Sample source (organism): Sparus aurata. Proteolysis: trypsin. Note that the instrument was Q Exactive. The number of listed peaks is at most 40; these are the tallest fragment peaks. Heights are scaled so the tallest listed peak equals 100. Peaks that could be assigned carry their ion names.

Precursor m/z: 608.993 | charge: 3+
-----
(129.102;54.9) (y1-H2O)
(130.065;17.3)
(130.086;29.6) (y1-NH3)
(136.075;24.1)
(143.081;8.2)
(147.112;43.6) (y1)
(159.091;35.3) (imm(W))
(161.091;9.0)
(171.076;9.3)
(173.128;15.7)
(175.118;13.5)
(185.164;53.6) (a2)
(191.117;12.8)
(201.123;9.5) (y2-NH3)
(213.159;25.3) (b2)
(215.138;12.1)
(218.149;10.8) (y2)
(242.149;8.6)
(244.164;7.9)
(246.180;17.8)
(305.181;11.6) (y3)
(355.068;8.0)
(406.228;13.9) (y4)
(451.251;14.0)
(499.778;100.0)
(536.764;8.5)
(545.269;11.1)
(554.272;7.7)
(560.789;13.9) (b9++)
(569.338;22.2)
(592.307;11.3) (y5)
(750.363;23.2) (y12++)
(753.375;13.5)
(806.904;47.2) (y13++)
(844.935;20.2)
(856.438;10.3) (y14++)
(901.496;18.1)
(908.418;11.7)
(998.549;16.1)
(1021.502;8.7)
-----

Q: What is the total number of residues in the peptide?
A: Residue count: 15.

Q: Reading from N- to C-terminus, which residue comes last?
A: It is lysine (K).

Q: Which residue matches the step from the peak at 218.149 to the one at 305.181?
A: Spacing 87.032 -> serine (S), residue mass 87.032.

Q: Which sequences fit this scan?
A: LVLHRENEEIWTSAK, probability 0.99

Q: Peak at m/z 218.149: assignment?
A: Identity of m/z 218.149: y2 - the last 2 residues (AK), charge 1+.

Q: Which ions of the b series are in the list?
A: b2 and b9.